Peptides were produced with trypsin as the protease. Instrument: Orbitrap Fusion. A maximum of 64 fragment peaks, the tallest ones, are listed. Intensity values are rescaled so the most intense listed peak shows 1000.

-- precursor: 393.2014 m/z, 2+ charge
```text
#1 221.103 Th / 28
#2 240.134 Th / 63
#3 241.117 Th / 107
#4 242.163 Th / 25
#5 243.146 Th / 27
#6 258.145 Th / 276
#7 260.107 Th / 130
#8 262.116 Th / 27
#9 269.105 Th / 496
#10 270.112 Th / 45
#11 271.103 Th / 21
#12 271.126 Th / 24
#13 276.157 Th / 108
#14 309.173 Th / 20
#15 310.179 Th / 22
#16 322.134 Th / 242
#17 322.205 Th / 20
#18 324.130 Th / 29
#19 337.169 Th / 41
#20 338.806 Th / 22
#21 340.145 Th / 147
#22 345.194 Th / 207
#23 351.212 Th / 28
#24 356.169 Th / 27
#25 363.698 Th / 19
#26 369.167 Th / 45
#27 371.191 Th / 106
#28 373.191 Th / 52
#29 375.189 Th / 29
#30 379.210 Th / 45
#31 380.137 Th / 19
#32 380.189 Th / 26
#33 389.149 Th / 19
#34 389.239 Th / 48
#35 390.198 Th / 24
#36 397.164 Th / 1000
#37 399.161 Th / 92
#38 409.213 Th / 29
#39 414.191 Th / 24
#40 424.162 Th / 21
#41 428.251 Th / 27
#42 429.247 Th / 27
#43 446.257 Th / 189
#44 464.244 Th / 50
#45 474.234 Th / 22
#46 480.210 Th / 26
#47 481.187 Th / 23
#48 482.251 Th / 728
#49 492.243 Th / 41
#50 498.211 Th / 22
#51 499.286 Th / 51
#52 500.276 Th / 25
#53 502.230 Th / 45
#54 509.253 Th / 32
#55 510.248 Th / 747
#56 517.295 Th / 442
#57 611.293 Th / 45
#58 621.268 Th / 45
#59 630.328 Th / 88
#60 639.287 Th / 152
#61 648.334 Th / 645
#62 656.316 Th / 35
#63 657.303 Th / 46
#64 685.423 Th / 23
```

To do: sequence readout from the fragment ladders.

The precursor ion (m/z 393.2014, charge 2+) has a neutral mass of 784.388 Da.

The y series goes from the C-terminus, and its starting value is water plus a proton (19.018):
y2 276.157: +257.139 = a gap that may be E + K, or R + T (this step gives no order)
y3 389.239: +113.082 = L/I
y4 446.257: +57.018 = G
y5 517.295: +71.038 = A
y6 648.334: +131.039 = M
From the last y ion up to MH+: 137.06 = H

b series (read from the N-terminus; start 1.007, a proton):
b2 269.105: +268.098 = a gap that may be H + M (this step gives no order)
b3 340.145: +71.040 = A
b4 397.164: +57.019 = G
b5 510.248: +113.084 = L/I
b6 639.287: +129.039 = E
Interval from the last b ion to the full peptide (MH+ less H2O): 128.10 = K

Record: peptide HMAGIEK, matched; mass 784.390 Da, calculated. Telling L from I takes more than these masses.

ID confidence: 99%
Marked peaks: y2-H2O = 258.145, internal MAG = 260.107, b2 = 269.105, y2 = 276.157, b3-H2O = 322.134, b3 = 340.145, a4 = 369.167, internal AGIE = 371.191, internal MAGI = 373.191, y3 = 389.239, b4 = 397.164, y4-H2O = 428.251, y4 = 446.257, a5 = 482.251, b5-H2O = 492.243, y5-H2O = 499.286, y5-NH3 = 500.276, b5 = 510.248, y5 = 517.295, a6 = 611.293, y6-H2O = 630.328, b6 = 639.287, y6 = 648.334